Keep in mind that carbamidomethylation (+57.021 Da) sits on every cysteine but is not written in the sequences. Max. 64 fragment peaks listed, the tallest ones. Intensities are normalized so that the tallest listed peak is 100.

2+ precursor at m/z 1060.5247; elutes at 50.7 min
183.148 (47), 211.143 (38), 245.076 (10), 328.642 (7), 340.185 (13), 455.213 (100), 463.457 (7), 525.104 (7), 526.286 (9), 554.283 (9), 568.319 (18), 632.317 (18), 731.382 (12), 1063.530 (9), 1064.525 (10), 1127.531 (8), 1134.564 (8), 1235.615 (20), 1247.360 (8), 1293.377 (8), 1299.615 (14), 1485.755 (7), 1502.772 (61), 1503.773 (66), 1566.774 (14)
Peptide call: [+26.0157]-ALEDVPGITAGFQYPVNM[+15.9949]R (35%); else none of these (65%)
Matched peaks:
183.148 47 a2
211.143 38 b2
245.076 10 int. ED
328.642 7 ?
340.185 13 b3
455.213 100 b4
463.457 7 ?
525.104 7 ?
526.286 9 a5
554.283 9 b5
568.319 18 y5-CH4SO
632.317 18 y5
731.382 12 y6-CH4SO
1063.530 9 y9-CH4SO
1064.525 10 y9-CH4SO iso1
1127.531 8 y9
1134.564 8 y10-CH4SO
1235.615 20 y11-CH4SO
1247.360 8 ?
1293.377 8 ?
1299.615 14 y11
1485.755 7 ?
1502.772 61 y14-CH4SO
1503.773 66 y14-CH4SO iso1
1566.774 14 y14

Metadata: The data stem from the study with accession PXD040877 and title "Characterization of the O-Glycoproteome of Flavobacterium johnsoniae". The specimen is from Flavobacterium johnsoniae UW101. Sample details: strain: UW101; extract: SDS-PAGE gel bands, trypsin digest. For digestion, trypsin was used. MS used: Orbitrap Fusion Lumos.